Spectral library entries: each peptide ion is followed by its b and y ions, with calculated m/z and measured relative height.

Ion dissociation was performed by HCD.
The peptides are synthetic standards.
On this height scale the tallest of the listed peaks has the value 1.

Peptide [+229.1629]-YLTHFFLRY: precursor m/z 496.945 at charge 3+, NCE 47
182.081[0.020](y(1)) 338.182[0.050](y(2)) 372.716[0.020](b(4)^2)
393.234[1.000](b(1)) 451.266[0.080](y(3)) 506.318[0.630](b(2))
598.335[0.200](y(4)) 607.365[0.330](b(3)) 744.424[0.030](b(4))
745.403[0.190](y(5)) 882.462[0.020](y(6))

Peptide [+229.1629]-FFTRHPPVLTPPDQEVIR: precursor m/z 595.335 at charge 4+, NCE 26
175.119[0.020](y(1)) 387.271[0.030](y(3)) 404.568[0.060](b(8)^3)
428.730[0.050](y(7)^2) 442.262[0.040](b(9)^3) 459.761[0.050](b(5)^2)
475.945[0.060](b(10)^3) 477.256[1.000](y(8)^2) 508.287[0.070](b(6)^2)
516.314[0.030](y(4)) 527.780[0.030](y(9)^2) 606.348[0.120](b(8)^2)
644.373[0.040](y(5)) 662.890[0.200](b(9)^2) 713.414[0.470](b(10)^2)
759.400[0.040](y(6)) 856.452[0.180](y(7)) 867.980[0.010](b(13)^2)
953.505[0.100](y(8))

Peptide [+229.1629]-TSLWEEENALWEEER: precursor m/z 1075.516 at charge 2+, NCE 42
175.119[0.820](y(1)) 304.162[0.610](y(2)) 331.218[0.570](b(1))
418.250[1.000](b(2)) 433.204[0.280](y(3)) 531.334[0.660](b(3))
562.247[0.090](y(4)) 717.413[0.290](b(4)) 748.326[0.140](y(5))
846.456[0.320](b(5)) 861.410[0.070](y(6)) 932.447[0.090](y(7))
975.498[0.200](b(6)) 1046.490[0.130](y(8)) 1104.541[0.130](b(7))
1175.533[0.090](y(9)) 1218.584[0.140](b(8)) 1289.621[0.070](b(9))
1304.575[0.060](y(10)) 1402.705[0.020](b(10)) 1433.618[0.050](y(11))
1619.697[0.030](y(12))

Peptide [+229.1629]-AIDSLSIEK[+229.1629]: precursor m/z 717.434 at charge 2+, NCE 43
301.207[0.920](b(1)) 376.276[0.590](y(1)) 414.291[0.300](b(2))
505.318[0.390](y(2)) 529.318[1.000](b(3)) 616.350[0.420](b(4))
618.402[0.170](y(3)) 705.434[0.270](y(4)) 729.434[0.240](b(5))
816.466[0.300](b(6)) 818.518[0.080](y(5)) 905.551[0.210](y(6))
929.551[0.060](b(7)) 1020.577[0.080](y(7)) 1058.593[0.080](b(8))
1133.661[0.060](y(8))

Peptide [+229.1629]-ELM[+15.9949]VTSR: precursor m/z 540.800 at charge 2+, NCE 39
175.119[1.000](y(1)) 262.151[0.220](y(2)) 359.213[0.640](b(1))
363.199[0.110](y(3)) 462.267[0.200](y(4)) 472.297[0.490](b(2))
609.302[0.050](y(5)) 619.332[0.330](b(3)) 718.401[0.170](b(4))
722.387[0.120](y(6)) 819.448[0.100](b(5)) 906.480[0.050](b(6))

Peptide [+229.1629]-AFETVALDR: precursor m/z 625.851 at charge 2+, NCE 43
175.119[1.000](y(1)) 290.146[0.070](y(2)) 301.207[0.260](b(1))
403.230[0.040](y(3)) 448.276[0.120](b(2)) 474.267[0.070](y(4))
573.336[0.050](y(5)) 577.318[0.290](b(3)) 674.383[0.160](y(6))
678.366[0.500](b(4)) 777.434[0.220](b(5)) 803.426[0.060](y(7))
848.472[0.170](b(6)) 950.494[0.100](y(8))

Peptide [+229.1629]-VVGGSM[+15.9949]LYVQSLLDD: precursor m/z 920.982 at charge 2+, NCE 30
249.072[0.090](y(2)) 329.239[0.090](b(1)) 362.156[0.130](y(3))
428.307[0.120](b(2)) 475.240[0.030](y(4)) 485.328[0.040](b(3))
629.382[0.080](b(5)) 690.330[0.060](y(6)) 776.417[0.470](b(6))
889.501[1.000](b(7)) 1052.565[0.820](b(8)) 1151.633[0.580](b(9))
1279.692[0.150](b(10)) 1366.724[0.070](b(11))

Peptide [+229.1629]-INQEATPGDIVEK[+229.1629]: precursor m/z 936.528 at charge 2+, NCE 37
343.254[0.650](b(1)) 376.276[0.980](y(1)) 457.297[0.480](b(2))
493.790[0.020](y(7)^2) 505.318[0.650](y(2)) 585.356[0.400](b(3))
604.387[0.410](y(3)) 714.398[0.870](b(4)) 717.471[0.550](y(4))
785.435[0.750](b(5)) 832.498[0.100](y(5)) 886.483[0.670](b(6))
889.519[0.080](y(6)) 986.572[1.000](y(7)) 1040.557[0.040](b(8))
1087.620[0.160](y(8)) 1155.584[0.350](b(9)) 1158.657[0.150](y(9))
1268.668[0.060](b(10)) 1287.699[0.060](y(10)) 1367.737[0.040](b(11))
1415.758[0.020](y(11)) 1496.779[0.040](b(12)) 1529.801[0.050](y(12))

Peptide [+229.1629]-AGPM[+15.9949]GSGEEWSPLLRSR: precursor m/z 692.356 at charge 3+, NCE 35
175.119[0.463](y(1)) 209.630[0.011](y(3)^2) 262.151[0.221](y(2))
266.172[0.032](y(4)^2) 301.207[0.421](b(1)) 358.229[0.421](b(2))
371.240[0.558](y(6)^2) 414.756[0.368](y(7)^2) 418.252[0.053](y(3))
455.282[0.021](b(3)) 507.796[1.000](y(8)^2) 531.336[0.053](y(4))
572.317[0.705](y(9)^2) 602.317[0.158](b(4)) 636.838[0.032](y(10)^2)
644.420[0.042](y(5)) 659.338[0.158](b(5)) 665.349[0.726](y(11)^2)
708.865[0.116](y(12)^2) 737.376[0.337](y(13)^2) 741.473[0.568](y(6))
746.370[0.116](b(6)) 803.392[0.147](b(7)) 828.505[0.337](y(7))
887.931[0.137](y(16)^2) 907.459[0.042](b(15)^2) 932.435[0.189](b(8))
950.975[0.095](b(16)^2) 1014.584[0.179](y(8)) 1061.477[0.358](b(9))
1143.627[0.074](y(9))

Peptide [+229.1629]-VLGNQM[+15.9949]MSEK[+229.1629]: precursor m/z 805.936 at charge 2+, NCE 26
329.239[1.000](b(1)) 376.276[0.667](y(1)) 442.323[0.667](b(2))
1169.549[0.333](y(8)) 1282.633[0.667](y(9))